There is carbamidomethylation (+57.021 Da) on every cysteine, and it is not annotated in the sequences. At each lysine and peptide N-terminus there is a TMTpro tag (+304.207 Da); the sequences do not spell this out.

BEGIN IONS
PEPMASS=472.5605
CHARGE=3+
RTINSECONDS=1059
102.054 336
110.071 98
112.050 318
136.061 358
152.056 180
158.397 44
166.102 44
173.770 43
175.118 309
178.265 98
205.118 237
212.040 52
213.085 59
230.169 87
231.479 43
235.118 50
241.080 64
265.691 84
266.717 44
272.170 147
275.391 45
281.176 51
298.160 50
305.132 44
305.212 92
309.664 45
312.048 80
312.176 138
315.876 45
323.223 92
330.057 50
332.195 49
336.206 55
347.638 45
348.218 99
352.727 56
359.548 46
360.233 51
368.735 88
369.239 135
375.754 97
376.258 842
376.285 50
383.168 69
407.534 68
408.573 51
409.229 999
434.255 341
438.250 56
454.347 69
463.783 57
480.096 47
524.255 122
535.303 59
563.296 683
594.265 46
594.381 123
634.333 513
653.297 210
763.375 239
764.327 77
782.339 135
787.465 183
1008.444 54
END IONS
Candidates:
- EEAEEDPHR [0.99]
Modifications: only the fixed ones | Elemental formula: C52[13C]7H91N15[15N]2O23 | Error: -3.7 ppm | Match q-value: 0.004 | Observed mass: 1414.660 Da | Residues the ladder does not order: none
Peak annotations: 175.118 -> y1, 312.176 -> y2, 409.229 -> y3, 205.118 -> y3^2+, 524.255 -> y4, 653.297 -> y5, 782.339 -> y6, 434.255 -> b1, 563.296 -> b2, 634.333 -> b3, 763.375 -> b4, 764.327 -> y6-H2O, 535.303 -> a2, 213.085 -> int(DP), 235.118 -> int(PH), 102.054 -> immonium E, 110.071 -> immonium H, 305.212 -> tag ion

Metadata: Conditions of this sample: fraction: 1. The sample was digested using trypsin. Fragmentation used: HCD.